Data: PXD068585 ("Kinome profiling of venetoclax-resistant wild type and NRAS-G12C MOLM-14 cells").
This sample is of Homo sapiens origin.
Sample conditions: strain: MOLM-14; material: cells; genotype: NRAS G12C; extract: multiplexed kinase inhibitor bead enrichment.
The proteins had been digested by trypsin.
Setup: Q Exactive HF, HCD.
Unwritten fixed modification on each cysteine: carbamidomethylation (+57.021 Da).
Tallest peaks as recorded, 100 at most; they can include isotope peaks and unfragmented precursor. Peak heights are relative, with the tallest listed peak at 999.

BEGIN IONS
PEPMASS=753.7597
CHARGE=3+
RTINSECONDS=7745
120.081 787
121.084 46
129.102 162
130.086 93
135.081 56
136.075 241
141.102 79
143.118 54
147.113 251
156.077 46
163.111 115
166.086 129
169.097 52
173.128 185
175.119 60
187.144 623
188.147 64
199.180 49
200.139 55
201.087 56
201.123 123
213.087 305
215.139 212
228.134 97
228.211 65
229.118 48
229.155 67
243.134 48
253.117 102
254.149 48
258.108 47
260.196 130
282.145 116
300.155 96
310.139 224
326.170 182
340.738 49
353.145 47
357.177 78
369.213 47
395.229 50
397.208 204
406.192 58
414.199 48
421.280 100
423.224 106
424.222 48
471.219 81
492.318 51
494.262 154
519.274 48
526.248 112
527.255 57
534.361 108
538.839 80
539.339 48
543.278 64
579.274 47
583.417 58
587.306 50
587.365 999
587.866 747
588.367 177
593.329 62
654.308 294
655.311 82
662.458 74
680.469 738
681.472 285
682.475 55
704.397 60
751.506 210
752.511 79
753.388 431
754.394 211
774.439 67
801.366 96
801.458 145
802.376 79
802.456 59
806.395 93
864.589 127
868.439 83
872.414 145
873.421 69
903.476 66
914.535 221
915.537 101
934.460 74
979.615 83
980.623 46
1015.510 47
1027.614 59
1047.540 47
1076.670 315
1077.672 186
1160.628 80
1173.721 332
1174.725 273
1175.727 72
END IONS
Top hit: TLPDLAEQFAPPDIAPPLLIK
Estimated confidence: confident
Other candidates: none
Modifications: none
Monoisotopic mass: 2258.2562 Da
Precursor mass error: +0.5 ppm
Share of listed intensity explained: 69%
Protein's organism: Homo sapiens
Measured neutral mass: 2258.257 Da
Labelled peaks:
| m/z | ion |
|---|---|
| 147.113 | y1 |
| 260.196 | y2 |
| 187.144 | y3²⁺ |
| 583.417 | y5 |
| 680.469 | y6 |
| 340.738 | y6²⁺ |
| 751.506 | y7 |
| 864.589 | y8 |
| 979.615 | y9 |
| 1076.670 | y10 |
| 538.839 | y10²⁺ |
| 1173.721 | y11 |
| 587.365 | y11²⁺ |
| 215.139 | b2 |
| 868.439 | b8 |
| 1015.510 | b9 |
| 129.102 | y1-H2O |
| 130.086 | y1-NH3 |
| 593.329 | b6-H2O |
| 141.102 | internal AP-CO |
| 169.097 | internal AP |
| 201.087 | internal AE |
| 201.123 | internal DL-CO |
| 213.087 | internal PD |
| 229.118 | internal DL |
| 258.108 | internal EQ |
| 300.155 | internal DLA |
| 310.139 | internal PPD |
| 326.170 | internal LPD |
| 397.208 | internal PDLA |
| 421.280 | internal PPLL |
| 423.224 | internal PPDI |
| 494.262 | internal PPDIA |
| 526.248 | internal PDLAE |
| 534.361 | internal PPLLI |
| 654.308 | internal PDLAEQ |
| 120.081 | Imm-F |
| 121.084 | Imm-F isotope |
| 527.255 | internal PDLAE isotope |
| 539.339 | y10²⁺ isotope |
| 587.866 | y11²⁺ isotope |
| 588.367 | y11²⁺ 2nd isotope |
| 655.311 | internal PDLAEQ isotope |
| 681.472 | y6 isotope |
| 682.475 | y6 2nd isotope |
| 752.511 | y7 isotope |
| 980.623 | y9 isotope |
| 1077.672 | y10 isotope |
| 1174.725 | y11 isotope |
| 1175.727 | y11 2nd isotope |